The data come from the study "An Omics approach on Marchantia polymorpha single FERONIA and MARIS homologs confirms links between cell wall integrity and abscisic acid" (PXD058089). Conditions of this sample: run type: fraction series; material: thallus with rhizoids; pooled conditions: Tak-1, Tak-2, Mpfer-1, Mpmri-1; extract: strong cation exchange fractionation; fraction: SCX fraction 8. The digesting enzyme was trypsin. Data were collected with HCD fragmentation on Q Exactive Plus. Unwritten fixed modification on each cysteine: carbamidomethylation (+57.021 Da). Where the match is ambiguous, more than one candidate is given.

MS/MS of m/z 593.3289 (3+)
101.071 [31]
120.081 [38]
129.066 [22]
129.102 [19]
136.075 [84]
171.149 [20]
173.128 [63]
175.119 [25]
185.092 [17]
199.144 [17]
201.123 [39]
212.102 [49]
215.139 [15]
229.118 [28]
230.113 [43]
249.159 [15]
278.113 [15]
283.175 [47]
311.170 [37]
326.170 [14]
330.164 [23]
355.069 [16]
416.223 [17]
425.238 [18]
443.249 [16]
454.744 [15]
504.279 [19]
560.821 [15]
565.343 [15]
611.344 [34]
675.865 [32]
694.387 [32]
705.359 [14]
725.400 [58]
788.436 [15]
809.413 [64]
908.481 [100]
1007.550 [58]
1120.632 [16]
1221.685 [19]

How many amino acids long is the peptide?
Length: 16 residues.

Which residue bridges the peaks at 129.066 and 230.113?
The residue matching the gap of 101.047 is threonine (T), residue mass 101.048.

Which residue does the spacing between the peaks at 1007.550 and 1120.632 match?
gap=113.082; residue=leucine or isoleucine (L/I); residue mass=113.084

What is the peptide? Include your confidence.
GATVVETLVVDEYVKR
Assignment confidence: firm

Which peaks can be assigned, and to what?
m/z 101.07: a2
m/z 129.07: b2
m/z 136.08: Y immonium
m/z 171.15: VV-CO internal
m/z 173.13: TV-CO internal
m/z 175.12: y1
m/z 199.14: VV internal
m/z 201.12: TV internal
m/z 212.10: b3-H2O
m/z 215.14: TL internal
m/z 229.12: VE internal
m/z 230.11: b3
m/z 283.18: y4 2+
m/z 311.17: b4-H2O
m/z 330.16: VET internal
m/z 443.25: VETL internal
m/z 454.74: y7 2+
m/z 504.28: y8 2+
m/z 560.82: y9 2+
m/z 565.34: y4
m/z 611.34: y10 2+
m/z 675.87: y11 2+
m/z 694.39: y5
m/z 725.40: y12 2+
m/z 809.41: y6
m/z 908.48: y7
m/z 1007.55: y8
m/z 1120.63: y9
m/z 1221.69: y10

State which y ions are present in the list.
y1, y4, y5, y6, y7, y8, y9, y10, y11 and y12.